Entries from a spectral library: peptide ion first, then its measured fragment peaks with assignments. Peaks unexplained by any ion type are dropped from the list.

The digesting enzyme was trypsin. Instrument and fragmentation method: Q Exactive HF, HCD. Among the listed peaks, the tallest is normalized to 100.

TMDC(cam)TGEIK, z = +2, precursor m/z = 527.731
- m/z=129.1022, int=32, id=y1-H2O
- m/z=130.0863, int=10, id=y1-NH3
- m/z=133.0428, int=3, id=imm(C(cam))
- m/z=147.1128, int=20, id=y1
- m/z=159.0773, int=3, id=int TG
- m/z=205.1005, int=90, id=a2
- m/z=233.0953, int=14, id=b2
- m/z=247.0750, int=4, id=int MD
- m/z=260.1969, int=18, id=y2
- m/z=262.0872, int=3, id=int C(cam)T
- m/z=276.0652, int=6, id=int DC(cam)
- m/z=288.1187, int=6, id=int TGE
- m/z=348.1219, int=6, id=b3
- m/z=377.1122, int=5, id=int DC(cam)T
- m/z=401.2017, int=3, id=int TGEI
- m/z=434.1306, int=3, id=int DC(cam)TG
- m/z=446.2630, int=10, id=y4
- m/z=448.1490, int=6, id=int C(cam)TGE
- m/z=547.3090, int=16, id=y5
- m/z=690.3124, int=3, id=y6-NH3
- m/z=707.3391, int=27, id=y6
- m/z=804.3629, int=5, id=y7-H2O
- m/z=822.3662, int=100, id=y7
- m/z=953.4072, int=14, id=y8
ID confidence: 0.99

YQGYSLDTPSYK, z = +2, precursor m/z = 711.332
- m/z=129.1020, int=5, id=y1-H2O
- m/z=130.0861, int=3, id=y1-NH3
- m/z=136.0754, int=100, id=imm(Y)
- m/z=147.1125, int=5, id=y1
- m/z=167.0808, int=1, id=int PS-H2O
- m/z=173.1279, int=2, id=int SL-CO
- m/z=185.0916, int=2, id=int PS
- m/z=186.0870, int=3, id=int QG
- m/z=201.1231, int=2, id=int SL
- m/z=217.0800, int=1, id=int DT
- m/z=229.1175, int=1, id=int LD
- m/z=264.1343, int=2, id=a2
- m/z=275.1022, int=10, id=b2-NH3
- m/z=292.1288, int=21, id=b2
- m/z=308.1237, int=2, id=int GYS
- m/z=310.1757, int=5, id=y2
- m/z=316.1505, int=1, id=int SLD
- m/z=330.1415, int=2, id=int PSY-H2O
- m/z=331.1388, int=1, id=b3-H2O
- m/z=332.1231, int=3, id=b3-NH3
- m/z=348.1551, int=2, id=int PSY
- m/z=349.1502, int=13, id=b3
- m/z=397.2082, int=3, id=y3
- m/z=417.2008, int=1, id=int SLDT
- m/z=476.2504, int=3, id=y4-H2O
- m/z=494.2602, int=35, id=y4
- m/z=577.2944, int=3, id=y5-H2O
- m/z=595.3079, int=15, id=y5
- m/z=620.7946, int=4, id=y11-H2O 2+
- m/z=692.3216, int=2, id=y6-H2O
- m/z=694.3124, int=2, id=b6-H2O
- m/z=823.4188, int=6, id=y7
- m/z=892.4348, int=2, id=y8-H2O
- m/z=910.4504, int=18, id=y8
- m/z=1073.5122, int=6, id=y9
- m/z=1112.5208, int=3, id=y10-H2O
- m/z=1130.5341, int=35, id=y10
- m/z=1241.5674, int=6, id=y11-NH3
ID confidence: 0.99